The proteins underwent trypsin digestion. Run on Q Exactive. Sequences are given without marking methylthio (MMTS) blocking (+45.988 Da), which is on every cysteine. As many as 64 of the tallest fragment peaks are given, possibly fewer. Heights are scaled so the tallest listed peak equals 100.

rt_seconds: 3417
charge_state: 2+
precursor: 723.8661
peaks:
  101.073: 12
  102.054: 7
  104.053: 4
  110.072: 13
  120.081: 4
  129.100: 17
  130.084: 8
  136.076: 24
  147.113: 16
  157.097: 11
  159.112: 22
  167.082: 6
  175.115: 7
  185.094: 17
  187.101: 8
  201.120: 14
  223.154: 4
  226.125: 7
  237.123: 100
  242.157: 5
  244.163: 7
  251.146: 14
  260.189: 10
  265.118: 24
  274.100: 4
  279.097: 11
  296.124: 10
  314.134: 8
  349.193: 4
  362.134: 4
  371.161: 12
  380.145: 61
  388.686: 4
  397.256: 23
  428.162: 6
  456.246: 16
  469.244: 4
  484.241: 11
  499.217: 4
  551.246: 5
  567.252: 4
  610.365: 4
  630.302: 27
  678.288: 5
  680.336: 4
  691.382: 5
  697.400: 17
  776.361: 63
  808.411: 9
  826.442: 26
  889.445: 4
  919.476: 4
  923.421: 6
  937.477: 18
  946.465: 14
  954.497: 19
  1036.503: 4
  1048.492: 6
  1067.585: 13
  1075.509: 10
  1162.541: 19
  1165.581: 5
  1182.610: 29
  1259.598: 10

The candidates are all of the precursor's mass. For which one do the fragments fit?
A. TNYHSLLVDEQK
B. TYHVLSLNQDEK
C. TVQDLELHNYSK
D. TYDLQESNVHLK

D, peptide TYDLQESNVHLK. Series b and y, matched ions: 1 for A, 3 for B, 2 for C and 10 for D.

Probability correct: 99%
Peak annotations: 102.054 immonium E, 110.072 immonium H, 130.084 y1-NH3, 136.076 immonium Y, 147.113 y1, 237.123 a2, 265.118 b2, 279.097 int(YD), 362.134 b3-H2O, 380.145 b3, 397.256 y3, 469.244 y8-NH3^2, 610.365 y5, 697.400 y6, 826.442 y7, 937.477 y8-NH3, 954.497 y8, 1067.585 y9, 1165.581 y10-NH3, 1182.610 y10